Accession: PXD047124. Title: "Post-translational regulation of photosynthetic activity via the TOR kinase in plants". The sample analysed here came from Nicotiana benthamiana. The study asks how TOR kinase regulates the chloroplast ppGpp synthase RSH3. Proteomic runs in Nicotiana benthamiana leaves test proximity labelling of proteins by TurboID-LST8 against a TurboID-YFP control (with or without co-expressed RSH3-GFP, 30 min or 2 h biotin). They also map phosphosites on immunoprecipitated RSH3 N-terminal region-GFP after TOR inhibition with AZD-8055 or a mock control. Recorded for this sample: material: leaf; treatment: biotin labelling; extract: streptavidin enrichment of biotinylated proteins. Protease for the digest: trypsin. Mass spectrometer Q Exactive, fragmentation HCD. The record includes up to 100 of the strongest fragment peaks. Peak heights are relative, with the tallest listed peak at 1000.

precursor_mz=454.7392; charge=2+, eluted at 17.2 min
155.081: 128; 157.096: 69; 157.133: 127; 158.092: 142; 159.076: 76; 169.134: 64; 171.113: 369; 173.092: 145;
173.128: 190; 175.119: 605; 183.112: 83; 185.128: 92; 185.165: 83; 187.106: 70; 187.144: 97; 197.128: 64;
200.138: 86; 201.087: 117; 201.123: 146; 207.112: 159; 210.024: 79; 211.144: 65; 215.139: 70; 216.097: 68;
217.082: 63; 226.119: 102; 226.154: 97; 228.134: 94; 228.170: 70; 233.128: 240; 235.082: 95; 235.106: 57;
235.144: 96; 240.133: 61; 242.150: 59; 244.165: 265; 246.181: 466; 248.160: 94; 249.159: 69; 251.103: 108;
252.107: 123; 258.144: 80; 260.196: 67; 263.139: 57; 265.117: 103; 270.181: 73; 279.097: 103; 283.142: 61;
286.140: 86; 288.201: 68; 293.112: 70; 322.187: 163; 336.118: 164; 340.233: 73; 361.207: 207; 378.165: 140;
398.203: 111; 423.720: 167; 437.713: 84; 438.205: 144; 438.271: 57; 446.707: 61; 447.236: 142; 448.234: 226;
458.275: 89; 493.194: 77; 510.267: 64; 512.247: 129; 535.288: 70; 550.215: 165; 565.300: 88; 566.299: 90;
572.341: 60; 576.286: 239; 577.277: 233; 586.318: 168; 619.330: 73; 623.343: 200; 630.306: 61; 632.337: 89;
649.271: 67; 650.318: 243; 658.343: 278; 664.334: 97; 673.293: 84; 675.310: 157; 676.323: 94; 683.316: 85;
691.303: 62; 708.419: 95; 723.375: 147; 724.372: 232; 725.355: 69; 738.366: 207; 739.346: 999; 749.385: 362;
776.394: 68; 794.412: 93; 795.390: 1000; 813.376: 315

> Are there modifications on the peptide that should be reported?
No reportable modification.

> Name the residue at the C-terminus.
Residue: lysine (K).

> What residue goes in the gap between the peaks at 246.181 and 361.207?
Peak-to-peak difference 115.026; matches aspartate (D), residue mass 115.027.

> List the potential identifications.
1. IGDYVDVK (99%)

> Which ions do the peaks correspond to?
- b2, 171.113
- y2-H2O, 228.170
- y2, 246.181
- a3, 258.144
- b3, 286.140
- y3, 361.207
- y5, 623.343
- y6, 738.366
- y7, 795.390